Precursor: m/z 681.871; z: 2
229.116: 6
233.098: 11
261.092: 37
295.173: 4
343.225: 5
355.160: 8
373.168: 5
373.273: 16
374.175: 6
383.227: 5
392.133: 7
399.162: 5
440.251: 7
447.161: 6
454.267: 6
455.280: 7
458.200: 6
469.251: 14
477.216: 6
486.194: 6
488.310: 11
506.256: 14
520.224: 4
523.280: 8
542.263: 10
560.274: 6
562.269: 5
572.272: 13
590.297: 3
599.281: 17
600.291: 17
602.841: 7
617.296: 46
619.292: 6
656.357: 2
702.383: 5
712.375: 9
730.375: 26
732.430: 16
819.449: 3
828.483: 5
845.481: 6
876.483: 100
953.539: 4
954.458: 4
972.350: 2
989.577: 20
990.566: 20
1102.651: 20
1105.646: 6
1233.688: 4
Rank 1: EMLIGSMLDLIK
Posterior probability: 0.99
Other possibilities: -
Molecular formula: C60H107N13O18S2
Explained intensity: 42%
Protein match: Maestro heat-like repeat-containing protein family member 2B (Mroh2b, Q7M6Y6)
Position in protein: 776-787
Taxon: Mus musculus
Measured neutral mass: 1361.727 Da
Residues the ladder does not order: M7-L8, D9-K12
Explained peaks: y_4 = 488.310 | y_6 +ML = 732.430 | y_7 +S = 819.449 | y_8 +G = 876.483 | y_9 +I = 989.577 | y_10 +L = 1102.651 | y_11 +M = 1233.688 | b_2 +EM = 261.092 | b_3 +L = 374.175 | b_4-H2O = 469.251 | a_2 = 233.098 | internal-LD = 229.116

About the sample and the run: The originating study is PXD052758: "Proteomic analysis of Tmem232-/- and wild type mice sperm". The sample material stems from Mus musculus. Conditions of this sample: material: sperm from caudal epididymis; time: 8 weeks old; multiplexed genotypes: Tmem232 knockout and wild type. The digesting enzyme was trypsin. Spectra were acquired on timsTOF Pro. These are deconvoluted peaks, so an ion of higher charge, the precursor included, can appear at its 1+ m/z.